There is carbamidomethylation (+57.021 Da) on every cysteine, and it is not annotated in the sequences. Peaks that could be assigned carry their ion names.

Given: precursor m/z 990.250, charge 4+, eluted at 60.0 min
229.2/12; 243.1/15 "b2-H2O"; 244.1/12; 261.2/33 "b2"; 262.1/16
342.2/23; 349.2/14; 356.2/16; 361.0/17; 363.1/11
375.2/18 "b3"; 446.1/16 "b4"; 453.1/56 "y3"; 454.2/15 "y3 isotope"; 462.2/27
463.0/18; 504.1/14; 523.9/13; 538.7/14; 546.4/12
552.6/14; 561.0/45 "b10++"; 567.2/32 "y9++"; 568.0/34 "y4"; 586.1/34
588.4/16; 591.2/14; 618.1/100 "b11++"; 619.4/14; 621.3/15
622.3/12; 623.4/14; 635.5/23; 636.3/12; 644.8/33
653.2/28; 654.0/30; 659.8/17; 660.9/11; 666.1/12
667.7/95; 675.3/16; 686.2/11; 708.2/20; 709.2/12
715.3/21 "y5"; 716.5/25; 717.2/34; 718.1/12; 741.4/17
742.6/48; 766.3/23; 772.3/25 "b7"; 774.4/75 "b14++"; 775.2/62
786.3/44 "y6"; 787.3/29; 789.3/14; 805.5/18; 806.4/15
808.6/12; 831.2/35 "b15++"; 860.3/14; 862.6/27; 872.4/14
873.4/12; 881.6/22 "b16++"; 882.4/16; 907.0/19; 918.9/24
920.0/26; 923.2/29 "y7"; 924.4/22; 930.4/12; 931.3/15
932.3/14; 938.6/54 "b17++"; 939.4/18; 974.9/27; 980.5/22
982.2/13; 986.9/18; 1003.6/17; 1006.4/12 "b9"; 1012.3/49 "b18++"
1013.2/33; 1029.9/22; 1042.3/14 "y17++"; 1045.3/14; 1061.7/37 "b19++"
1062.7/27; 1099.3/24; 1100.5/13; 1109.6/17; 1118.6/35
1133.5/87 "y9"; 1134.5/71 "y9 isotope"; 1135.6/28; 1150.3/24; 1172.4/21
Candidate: LM[Oxidation]NAGIRPHNNVVDITNFVLLEYGQPLHAFDYDR
How sure: confident, 99%
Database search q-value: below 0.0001; Protein: Phenylalanine--tRNA ligase beta subunit (pheT, P17922); Residues: 246-279; Organism: Bacillus subtilis; Measured neutral mass: 3956.971 Da

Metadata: The origin of the sample is Bacillus subtilis subsp. subtilis NCIB 3610 = ATCC 6051 = DSM 10. Sample details: strain: NCIB 3610; material: pellicle biofilm cells; time: 32 h. Digestion enzyme: trypsin. Fragmentation | HCD. The fragment scans are low resolution (about ±0.5 m/z).